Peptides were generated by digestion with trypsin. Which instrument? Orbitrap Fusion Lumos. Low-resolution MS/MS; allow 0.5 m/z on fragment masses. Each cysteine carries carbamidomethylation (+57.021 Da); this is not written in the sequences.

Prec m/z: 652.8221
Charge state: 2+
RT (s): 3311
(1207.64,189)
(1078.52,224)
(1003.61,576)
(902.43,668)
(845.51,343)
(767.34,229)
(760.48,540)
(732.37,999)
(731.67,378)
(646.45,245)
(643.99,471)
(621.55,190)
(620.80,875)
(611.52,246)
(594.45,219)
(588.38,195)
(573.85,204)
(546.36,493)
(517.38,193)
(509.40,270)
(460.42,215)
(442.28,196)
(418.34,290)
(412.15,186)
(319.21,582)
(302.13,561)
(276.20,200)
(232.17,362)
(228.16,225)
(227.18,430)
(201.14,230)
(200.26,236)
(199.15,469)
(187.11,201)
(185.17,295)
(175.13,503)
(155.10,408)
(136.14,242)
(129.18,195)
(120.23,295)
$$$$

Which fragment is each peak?
155.10: b2
175.13: y1
232.17: y2
302.13: b3
319.21: y3
418.34: y4
442.28: b5-H2O
546.36: y5
643.99: prec-H2O++
732.37: y6
845.51: y7
902.43: y8
1003.61: y9
1207.64: y11

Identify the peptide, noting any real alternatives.
PGM(+15.99)TGLWQVSGR
Conf.: confident

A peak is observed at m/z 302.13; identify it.
m/z 302.13 represents b3, namely the first 3 residues (PGM), charge 1+.

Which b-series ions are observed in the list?
b2 and b3.